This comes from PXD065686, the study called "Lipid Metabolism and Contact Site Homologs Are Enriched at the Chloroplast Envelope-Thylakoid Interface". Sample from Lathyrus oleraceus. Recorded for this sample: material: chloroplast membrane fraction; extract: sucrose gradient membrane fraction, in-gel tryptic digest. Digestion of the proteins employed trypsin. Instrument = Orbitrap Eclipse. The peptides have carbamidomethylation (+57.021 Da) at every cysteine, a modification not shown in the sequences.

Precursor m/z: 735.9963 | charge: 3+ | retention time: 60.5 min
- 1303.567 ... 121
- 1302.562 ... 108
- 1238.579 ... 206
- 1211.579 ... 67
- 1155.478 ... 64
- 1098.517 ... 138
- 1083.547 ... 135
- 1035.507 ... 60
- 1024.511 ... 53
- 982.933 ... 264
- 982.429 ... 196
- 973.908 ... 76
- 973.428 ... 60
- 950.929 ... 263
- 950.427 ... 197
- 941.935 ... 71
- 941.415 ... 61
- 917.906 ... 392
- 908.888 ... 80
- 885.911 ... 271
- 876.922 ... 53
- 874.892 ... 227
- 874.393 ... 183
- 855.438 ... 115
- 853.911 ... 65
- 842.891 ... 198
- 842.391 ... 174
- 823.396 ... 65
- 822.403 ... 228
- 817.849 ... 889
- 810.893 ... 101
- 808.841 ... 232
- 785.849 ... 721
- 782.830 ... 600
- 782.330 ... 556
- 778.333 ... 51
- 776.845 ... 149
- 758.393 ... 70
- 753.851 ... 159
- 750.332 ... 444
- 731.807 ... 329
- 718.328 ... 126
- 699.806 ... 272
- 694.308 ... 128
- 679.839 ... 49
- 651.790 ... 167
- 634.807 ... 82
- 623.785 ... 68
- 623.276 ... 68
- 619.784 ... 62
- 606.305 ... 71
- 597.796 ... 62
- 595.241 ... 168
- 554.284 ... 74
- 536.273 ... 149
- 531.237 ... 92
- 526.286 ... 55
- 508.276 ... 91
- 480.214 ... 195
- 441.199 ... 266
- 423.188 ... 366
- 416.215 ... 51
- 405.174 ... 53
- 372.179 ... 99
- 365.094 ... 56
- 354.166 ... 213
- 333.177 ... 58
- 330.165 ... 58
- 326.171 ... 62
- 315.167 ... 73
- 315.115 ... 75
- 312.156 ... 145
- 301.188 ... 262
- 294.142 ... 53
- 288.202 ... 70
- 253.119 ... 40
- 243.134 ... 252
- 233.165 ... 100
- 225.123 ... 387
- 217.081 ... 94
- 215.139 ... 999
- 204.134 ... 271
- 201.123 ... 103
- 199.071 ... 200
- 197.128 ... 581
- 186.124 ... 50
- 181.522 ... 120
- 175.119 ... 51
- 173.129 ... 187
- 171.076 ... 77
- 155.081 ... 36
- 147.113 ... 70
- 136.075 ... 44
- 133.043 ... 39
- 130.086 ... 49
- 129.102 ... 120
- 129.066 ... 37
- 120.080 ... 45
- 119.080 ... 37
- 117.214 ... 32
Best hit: ELESLATCGM(ox)FEKVDM(ox)EGK [firm, 99%]
Mods: oxidation on M10 and oxidation on M16 | Molecular formula: C91H148N22O35S3 | Theoretical neutral mass: 2204.9640 Da | Explained intensity: 73% | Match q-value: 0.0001 | Order not fixed by the main ion series: E1-L2, F11-E12
Peaks accounted for: 120.08 Imm-F | 129.10 y1-18 | 130.09 y1-17 | 133.04 Imm-C(cam) | 147.11 y1 | 173.13 internal SL-28 | 186.12 y2-18 | 199.07 internal ES-18 | 201.12 internal SL | 204.13 y2 | 215.14 a2 | 217.08 internal ES | 225.12 b2-18 | 243.13 b2 | 312.16 internal LES-18 | 315.17 y3-18 | 330.17 internal LES | 333.18 y3 | 354.17 b3-18 | 365.09 internal CGM(ox) | 372.18 b3 | 416.22 y4-64 | 441.20 b4-18 | 480.21 y4 | 554.28 b5-18 | 595.24 y5 | 623.28 y10^2 | 651.79 y11^2 | 694.31 y6 | 699.81 y12-64^2 | 731.81 y12^2 | 750.33 y13-64^2 | 782.33 y13^2 | 782.83 y13^2+i | 785.85 y14-64^2 | 808.84 y14-18^2 | 817.85 y14^2 | 822.40 y7 | 842.39 y15-64^2 | 842.89 y15-64^2+i | 874.39 y15^2 | 874.89 y15^2+i | 885.91 y16-64^2 | 917.91 y16^2 | 950.43 y17-64^2 | 950.93 y17-64^2+i | 973.43 y17-18^2 | 973.91 y17-17^2 | 982.43 y17^2 | 982.93 y17^2+i | 1098.52 y9 | 1238.58 y11-64 | 1302.56 y11 | 1303.57 y11+i